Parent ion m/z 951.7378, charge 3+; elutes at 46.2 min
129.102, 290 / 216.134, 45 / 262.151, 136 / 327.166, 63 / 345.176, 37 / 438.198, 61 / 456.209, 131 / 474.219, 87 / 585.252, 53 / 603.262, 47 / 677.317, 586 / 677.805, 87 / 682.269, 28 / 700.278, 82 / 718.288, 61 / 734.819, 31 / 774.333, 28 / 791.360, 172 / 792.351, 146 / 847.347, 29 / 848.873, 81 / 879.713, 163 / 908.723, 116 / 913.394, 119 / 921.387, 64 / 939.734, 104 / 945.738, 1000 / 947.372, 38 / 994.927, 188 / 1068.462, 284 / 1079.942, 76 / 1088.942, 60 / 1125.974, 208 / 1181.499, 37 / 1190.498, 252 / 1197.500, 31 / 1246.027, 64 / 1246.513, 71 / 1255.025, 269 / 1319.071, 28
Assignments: 262.151: y2, 677.317: y6, 792.351: y7, 921.387: y8, 1197.500: y10, 734.819: y12^2, 791.360: y13^2, 848.873: y14^2, 913.394: y15^2, 994.927: y16^2, 1068.462: y17^2, 1125.974: y18^2, 1190.498: y19^2, 1255.025: y20^2, 1319.071: y21^2, 879.713: y21^3, 908.723: y22^3, 345.176: b3, 474.219: b4, 603.262: b5, 718.288: b6, 1088.942: b17^2, 774.333: y7-H2O, 1181.499: y19-H2O^2, 1246.513: y20-NH3^2, 327.166: b3-H2O, 456.209: b4-H2O, 585.252: b5-H2O, 700.278: b6-H2O, 847.347: b7-H2O, 1079.942: b17-H2O^2, 945.738: p-H2O^3, 216.134: int(SK)
Proposed peptides:
1. ESKEEDFYEDLDRFEEN(+0.98)GTQESR [0.99]
Calculated mass: 2852.1897 Da
Precursor error: +0.7 ppm
Intensity explained: 88%
Cleavages seen: 16 of 22
Protein: Guanylate cyclase soluble subunit beta-1 (GUCY1B1, Q02153)
Organism: Homo sapiens
Order taken from the database: D12-R13, F14-E15, G18-E21, S22-R23

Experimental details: The sample is from Homo sapiens. Proteins were proteolysed with trypsin. Fragmentation = HCD.